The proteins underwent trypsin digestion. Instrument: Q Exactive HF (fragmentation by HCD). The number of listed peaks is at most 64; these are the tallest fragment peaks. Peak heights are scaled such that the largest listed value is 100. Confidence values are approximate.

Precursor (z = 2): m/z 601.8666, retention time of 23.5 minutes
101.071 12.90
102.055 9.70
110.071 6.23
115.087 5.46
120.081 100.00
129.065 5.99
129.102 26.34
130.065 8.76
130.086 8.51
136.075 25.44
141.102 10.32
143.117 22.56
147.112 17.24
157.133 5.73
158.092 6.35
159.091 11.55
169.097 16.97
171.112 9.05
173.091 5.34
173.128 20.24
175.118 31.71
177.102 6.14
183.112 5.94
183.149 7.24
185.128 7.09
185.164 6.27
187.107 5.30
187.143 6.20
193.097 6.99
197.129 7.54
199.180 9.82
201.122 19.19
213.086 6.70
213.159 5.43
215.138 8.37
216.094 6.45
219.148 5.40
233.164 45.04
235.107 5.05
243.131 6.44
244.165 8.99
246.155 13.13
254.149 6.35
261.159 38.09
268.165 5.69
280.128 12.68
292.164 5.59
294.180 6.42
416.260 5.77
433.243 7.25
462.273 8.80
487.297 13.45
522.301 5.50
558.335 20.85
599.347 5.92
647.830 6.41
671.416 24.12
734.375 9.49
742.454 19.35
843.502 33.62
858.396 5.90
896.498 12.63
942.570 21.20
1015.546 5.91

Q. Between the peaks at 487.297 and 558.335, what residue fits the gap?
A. For a gap of 71.038, the match is alanine (A), with residue mass 71.037.

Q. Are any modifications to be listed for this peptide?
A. None.

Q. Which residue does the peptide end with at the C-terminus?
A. R, that is, arginine.

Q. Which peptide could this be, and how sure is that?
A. LFVTALAAAVAR
Reliability: 99%

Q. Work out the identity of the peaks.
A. {"y1": 175.118, "y2": 246.155, "y4": 416.260, "y5": 487.297, "y6": 558.335, "y7": 671.416, "y8": 742.454, "y9": 843.502, "y10": 942.570, "b2": 261.159, "y1-NH3": 158.092, "a2": 233.164, "internal AV-CO": 143.117, "internal AL-CO": 157.133, "internal AV": 171.112, "internal TA": 173.091, "internal VT-CO": 173.128, "internal VT-H2O": 183.112, "internal AL": 185.128, "internal VT": 201.122, "Imm-F": 120.081}